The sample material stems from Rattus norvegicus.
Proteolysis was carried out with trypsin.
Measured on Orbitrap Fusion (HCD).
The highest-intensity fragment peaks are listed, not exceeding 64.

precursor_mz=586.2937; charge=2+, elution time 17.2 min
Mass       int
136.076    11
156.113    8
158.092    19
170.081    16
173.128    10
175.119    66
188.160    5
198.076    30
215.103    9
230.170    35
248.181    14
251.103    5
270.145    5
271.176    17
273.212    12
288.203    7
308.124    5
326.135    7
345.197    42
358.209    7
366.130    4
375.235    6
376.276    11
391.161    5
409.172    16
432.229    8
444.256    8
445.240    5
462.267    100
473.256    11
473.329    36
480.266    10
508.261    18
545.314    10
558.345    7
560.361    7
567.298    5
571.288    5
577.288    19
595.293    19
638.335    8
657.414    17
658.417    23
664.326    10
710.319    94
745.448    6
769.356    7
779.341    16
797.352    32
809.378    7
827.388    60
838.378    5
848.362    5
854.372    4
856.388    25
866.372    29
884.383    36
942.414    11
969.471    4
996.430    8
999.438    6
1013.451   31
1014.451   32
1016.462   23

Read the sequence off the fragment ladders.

The uncharged mass of the precursor at m/z 586.2937 (2+) is 1170.573 Da.

Reading the y ions from the C-terminus, with water plus a proton (19.018) as the start:
y1 175.119: +156.101 = R
y2 288.203: +113.084 = L/I
y3 375.235: +87.032 = S
y4 462.267: +87.032 = S
y5 577.288: +115.021 = D
y6 664.326: +87.038 = S
y7 827.388: +163.062 = Y
The gap from the last y ion to the whole peptide (MH+) is 344.19, which corresponds to D with the terminal +229.16

b series from the N-terminal end, starting value H+ (1.007):
b1 345.197: +344.190 = D with the terminal +229.16
b2 508.261: +163.064 = Y
b3 595.293: +87.032 = S
b4 710.319: +115.026 = D
b5 797.352: +87.033 = S
b6 884.383: +87.031 = S
Subtract the last b ion from the whole peptide (MH+, less water): 269.19 = a gap, perhaps L/I + R

For the matched peptide, [+229.1629]-DYSDSSLR, the calculated mass is 1170.572 Da. The masses do not tell L from I, so that choice is not read from the ladders.

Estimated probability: 99%
Ions assigned:
462.267 → y4
710.319 → b4
175.119 → y1
827.388 → y7
345.197 → b1
884.383 → b6
230.170 → whole tag
797.352 → b5
866.372 → b6-H2O
856.388 → a6
158.092 → y1-NH3
577.288 → y5
595.293 → b3
508.261 → b2
271.176 → y2-NH3
779.341 → b5-H2O
136.076 → Y immonium
664.326 → y6
480.266 → a2
444.256 → y4-H2O
809.378 → y7-H2O
769.356 → a5
288.203 → y2
358.209 → y3-NH3
375.235 → y3
445.240 → y4-NH3
567.298 → a3
251.103 → int. YS
366.130 → int. YSD